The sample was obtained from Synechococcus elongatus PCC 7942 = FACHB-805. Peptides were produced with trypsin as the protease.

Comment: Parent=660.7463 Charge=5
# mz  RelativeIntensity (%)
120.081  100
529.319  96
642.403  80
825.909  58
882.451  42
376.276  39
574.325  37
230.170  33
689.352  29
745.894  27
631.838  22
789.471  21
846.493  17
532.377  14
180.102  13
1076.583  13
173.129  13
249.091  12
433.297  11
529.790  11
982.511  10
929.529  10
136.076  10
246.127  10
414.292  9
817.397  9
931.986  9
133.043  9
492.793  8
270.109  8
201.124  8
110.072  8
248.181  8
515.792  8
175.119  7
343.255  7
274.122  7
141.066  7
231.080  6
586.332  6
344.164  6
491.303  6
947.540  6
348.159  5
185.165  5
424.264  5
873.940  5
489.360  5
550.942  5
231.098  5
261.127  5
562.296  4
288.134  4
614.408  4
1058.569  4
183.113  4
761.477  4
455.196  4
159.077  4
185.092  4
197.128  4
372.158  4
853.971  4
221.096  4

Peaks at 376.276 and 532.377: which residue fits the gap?
Between the peaks lies a gap of 156.101, matching arginine (R), for which the residue mass is 156.101.

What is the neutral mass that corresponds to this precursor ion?
Neutral mass: 3298.695 Da; formula: (m/z − 1.00728) × 5.

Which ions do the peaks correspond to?
* 376.276 = y1 +K[TMT6plex]
* 532.377 = y2 +R
* 424.264 = y5^2+ +SLD
* 492.793 = y6^2+ +H
* 574.325 = y7^2+ +Y
* 631.838 = y8^2+ +D
* 689.352 = y9^2+ +D
* 745.894 = y10^2+ +L
* 825.909 = y11^2+ +C[Carbamidomethyl]
* 550.942 = y11^3+
* 882.451 = y12^2+ +I
* 931.986 = y13^2+ +V
* 982.511 = y14^2+ +T
* 343.255 = b1 +[TMT6plex]-L
* 414.292 = b2 +A
* 529.319 = b3 +D
* 642.403 = b4 +L
* 789.471 = b5 +F
* 846.493 = b6 +G
* 947.540 = b7 +T
* 1076.583 = b8 +E
* 817.397 = y11-NH3^2+
* 873.940 = y12-NH3^2+
* 929.529 = b7-H2O
* 1058.569 = b8-H2O
* 614.408 = a4
* 761.477 = a5
* 141.066 = internal GT-H2O
* 159.077 = internal GT
* 173.129 = internal TV-CO
* 183.113 = internal TV-H2O
* 201.124 = internal TV
* 221.096 = internal M[Oxidation]T-CO
* 231.080 = internal M[Oxidation]T-H2O
* 231.098 = internal TE
* 246.127 = internal IC[Carbamidomethyl]-CO
* 249.091 = internal M[Oxidation]T
* 261.127 = internal LM[Oxidation]
* 274.122 = internal IC[Carbamidomethyl]
* 348.159 = internal M[Oxidation]TV
* 110.072 = H immonium
* 120.081 = F immonium
* 133.043 = C(cam) immonium
* 136.076 = Y immonium
* 230.170 = whole tag

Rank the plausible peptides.
[TMT6plex]-LADLFGTELM[Oxidation]TVIC[Carbamidomethyl]LDDYHSLDRK[TMT6plex]
Reliability: 0.99

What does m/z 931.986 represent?
At m/z 931.986: y13^2+, corresponding to the last 13 residues (VICLDDYHSLDRK), charge 2+.

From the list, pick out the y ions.
y1, y2, y5, y6, y7, y8, y9, y10, y11, y12, y13 and y14.

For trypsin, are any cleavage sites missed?
Count: 1. Location: after R23.

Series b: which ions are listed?
b1, b2, b3, b4, b5, b6, b7 and b8.